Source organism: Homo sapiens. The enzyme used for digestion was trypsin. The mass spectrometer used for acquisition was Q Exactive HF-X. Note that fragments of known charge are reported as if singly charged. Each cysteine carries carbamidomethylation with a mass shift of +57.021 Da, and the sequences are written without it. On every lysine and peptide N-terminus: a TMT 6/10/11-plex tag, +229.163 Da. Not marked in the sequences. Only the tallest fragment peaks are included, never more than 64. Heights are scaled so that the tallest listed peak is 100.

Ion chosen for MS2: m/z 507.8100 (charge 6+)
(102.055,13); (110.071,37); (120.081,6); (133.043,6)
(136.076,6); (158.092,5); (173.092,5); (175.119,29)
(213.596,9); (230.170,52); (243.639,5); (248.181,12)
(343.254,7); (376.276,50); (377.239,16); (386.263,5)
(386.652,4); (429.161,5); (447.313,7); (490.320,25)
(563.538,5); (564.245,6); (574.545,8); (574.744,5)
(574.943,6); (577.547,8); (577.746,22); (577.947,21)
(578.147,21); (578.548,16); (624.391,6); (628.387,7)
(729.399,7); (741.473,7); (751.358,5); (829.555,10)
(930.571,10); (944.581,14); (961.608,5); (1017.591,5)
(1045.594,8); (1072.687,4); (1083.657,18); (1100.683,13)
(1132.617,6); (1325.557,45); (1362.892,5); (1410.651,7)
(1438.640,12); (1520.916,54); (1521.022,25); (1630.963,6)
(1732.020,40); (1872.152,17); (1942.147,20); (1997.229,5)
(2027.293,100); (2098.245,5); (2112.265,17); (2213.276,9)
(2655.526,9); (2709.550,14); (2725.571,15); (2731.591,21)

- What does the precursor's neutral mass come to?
  Using (m/z − 1.00728) × 6, the mass is 3040.816 Da.

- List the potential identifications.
  * IKEDRPITIKDDKGNLNR (prob. 99%)

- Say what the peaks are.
  175.12 = y1, 930.57 = y6, 1045.59 = y7, 1630.96 = y10, 1732.02 = y11, 1942.15 = y13, 2098.25 = y14, 2213.28 = y15, 343.25 = b1, 829.56 = b3, 944.58 = b4, 1100.68 = b5, 1997.23 = b11, 2112.27 = b12, 158.09 = y1-NH3, 1083.66 = b5-NH3, 1072.69 = a5, 102.06 = immonium E, 230.17 = cleaved tag

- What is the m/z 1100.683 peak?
  The peak at m/z 1100.683 belongs to b5, i.e. the first 5 residues (IKEDR), charge 1+.

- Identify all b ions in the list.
  b1, b3, b4, b5, b11 and b12.